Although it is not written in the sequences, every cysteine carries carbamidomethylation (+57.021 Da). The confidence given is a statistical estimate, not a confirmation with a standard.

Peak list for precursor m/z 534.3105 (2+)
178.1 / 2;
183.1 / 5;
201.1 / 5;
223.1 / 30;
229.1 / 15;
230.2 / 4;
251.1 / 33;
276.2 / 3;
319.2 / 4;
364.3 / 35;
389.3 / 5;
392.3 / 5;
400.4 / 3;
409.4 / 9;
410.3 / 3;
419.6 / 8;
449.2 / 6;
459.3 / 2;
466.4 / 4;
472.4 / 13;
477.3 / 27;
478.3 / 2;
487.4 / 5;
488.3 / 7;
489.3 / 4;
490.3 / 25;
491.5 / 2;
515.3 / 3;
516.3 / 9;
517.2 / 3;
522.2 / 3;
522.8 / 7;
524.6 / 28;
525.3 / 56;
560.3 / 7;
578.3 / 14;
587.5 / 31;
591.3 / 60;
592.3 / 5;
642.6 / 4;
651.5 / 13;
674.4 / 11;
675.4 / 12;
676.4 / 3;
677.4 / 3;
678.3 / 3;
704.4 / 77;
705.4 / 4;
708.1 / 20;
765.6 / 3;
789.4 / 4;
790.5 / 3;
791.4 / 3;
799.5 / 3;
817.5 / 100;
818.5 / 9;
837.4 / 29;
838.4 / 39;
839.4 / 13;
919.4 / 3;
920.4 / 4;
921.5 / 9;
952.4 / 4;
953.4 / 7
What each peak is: a2 = 223.1, y2-NH3 = 229.1, b2 = 251.1, b3 = 364.3, y7^2 = 409.4, b4-H2O = 459.3, b4 = 477.3, b4 13C = 478.3, y4 = 490.3, y4 13C = 491.5, prec-H2O^2 = 525.3, b5-H2O = 560.3, b5 = 578.3, y5 = 591.3, y5 13C = 592.3, b6 = 675.4, b6 13C = 676.4, y6 = 704.4, y6 13C = 705.4, y7-H2O = 799.5, y7 = 817.5, y7 13C = 818.5, b8 = 921.5
Candidates, best first: {"SYLLTPFVK": 0.99}
Mods: none
Molecular formula: C53H82N10O13
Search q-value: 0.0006

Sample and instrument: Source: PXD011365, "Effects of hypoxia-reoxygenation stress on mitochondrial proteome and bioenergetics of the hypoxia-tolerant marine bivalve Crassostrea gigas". Sample species: Magallana gigas. Sample details: material: gill mitochondria; extract: phosphoprotein-enriched mitochondrial proteins. Cleavage enzyme: trypsin. How were the ions fragmented? By CID. MS2 resolution: low (0.5 m/z tolerance).